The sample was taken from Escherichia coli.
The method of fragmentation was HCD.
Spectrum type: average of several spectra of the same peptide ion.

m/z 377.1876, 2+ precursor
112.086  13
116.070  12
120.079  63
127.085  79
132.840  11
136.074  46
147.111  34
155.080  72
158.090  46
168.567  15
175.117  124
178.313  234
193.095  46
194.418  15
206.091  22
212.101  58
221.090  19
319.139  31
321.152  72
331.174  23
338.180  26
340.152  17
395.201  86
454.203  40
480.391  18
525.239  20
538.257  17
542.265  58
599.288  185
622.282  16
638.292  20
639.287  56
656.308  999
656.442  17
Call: PGGFGYR
Chance of being right: 99%
Competing matches: -
Mods: none
Monoisotopic mass: 752.3606 Da
Matched intensity: 80%
Cleavages seen: 6 of 6
Protein match: CTP synthase (pyrG, P0A7E5)
Organism: Escherichia coli
Residues the ladder does not order: none
What each peak is:
112.086,immonium R-NH3
120.079,immonium F
127.085,a2
136.074,immonium Y
155.080,b2
158.090,y1-NH3
175.117,y1
193.095,internal-GY-CO
212.101,b3
221.090,internal-GY
319.139,internal-GGFG
321.152,y2-NH3
338.180,y2
395.201,y3
525.239,y4-NH3
542.265,y4
599.288,y5
639.287,y6-NH3
656.308,y6